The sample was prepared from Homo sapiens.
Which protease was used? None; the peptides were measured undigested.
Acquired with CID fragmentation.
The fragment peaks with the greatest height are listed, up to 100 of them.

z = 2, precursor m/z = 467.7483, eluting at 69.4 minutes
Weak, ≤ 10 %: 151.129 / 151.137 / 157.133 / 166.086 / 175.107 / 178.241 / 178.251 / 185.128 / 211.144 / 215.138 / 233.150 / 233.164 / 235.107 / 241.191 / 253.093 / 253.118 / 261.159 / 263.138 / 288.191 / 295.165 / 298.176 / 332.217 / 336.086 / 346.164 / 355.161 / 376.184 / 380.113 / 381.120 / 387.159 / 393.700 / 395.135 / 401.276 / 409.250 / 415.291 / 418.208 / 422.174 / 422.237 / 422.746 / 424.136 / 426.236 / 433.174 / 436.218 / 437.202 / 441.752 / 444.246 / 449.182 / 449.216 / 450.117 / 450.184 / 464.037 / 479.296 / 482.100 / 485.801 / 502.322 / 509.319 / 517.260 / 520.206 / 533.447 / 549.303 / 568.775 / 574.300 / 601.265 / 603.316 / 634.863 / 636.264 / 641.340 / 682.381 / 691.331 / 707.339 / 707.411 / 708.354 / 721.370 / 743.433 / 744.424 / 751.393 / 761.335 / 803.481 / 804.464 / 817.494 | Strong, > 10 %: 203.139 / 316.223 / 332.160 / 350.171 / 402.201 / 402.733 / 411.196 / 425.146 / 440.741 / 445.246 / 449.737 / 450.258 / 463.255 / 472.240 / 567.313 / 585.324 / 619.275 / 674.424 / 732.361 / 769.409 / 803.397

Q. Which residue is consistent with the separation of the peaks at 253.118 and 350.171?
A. Difference 97.053, in line with proline (P) (residue mass 97.053).

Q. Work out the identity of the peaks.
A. 166.086 is y1+ +F, 253.118 is y2+ +S, 350.171 is y3+ +P, 463.255 is y4+ +L, 472.240 is b5+, 585.324 is b6+ +L, 682.381 is b7+ +P, 769.409 is b8+ +S, 235.107 is y2-H2O+, 332.160 is y3-H2O+, 445.246 is y4-H2O+, 355.161 is b4-H2O+, 567.313 is b6-H2O+, 751.393 is b8-H2O+, 444.246 is a5+, 298.176 is LPS internal

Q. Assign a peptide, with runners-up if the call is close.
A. {"SPTSVLPSF": 0.95}
Probable co-eluting peptide: GVM[+15.9949]ESVIAL/2 at m/z 467.75, with 203.139 is y2+, 316.223 is y3+, 415.291 is y4+, 433.174 is b4+, 502.322 is y5+, 520.206 is b5+, 619.275 is b6+, 732.361 is b7+, 803.397 is b8+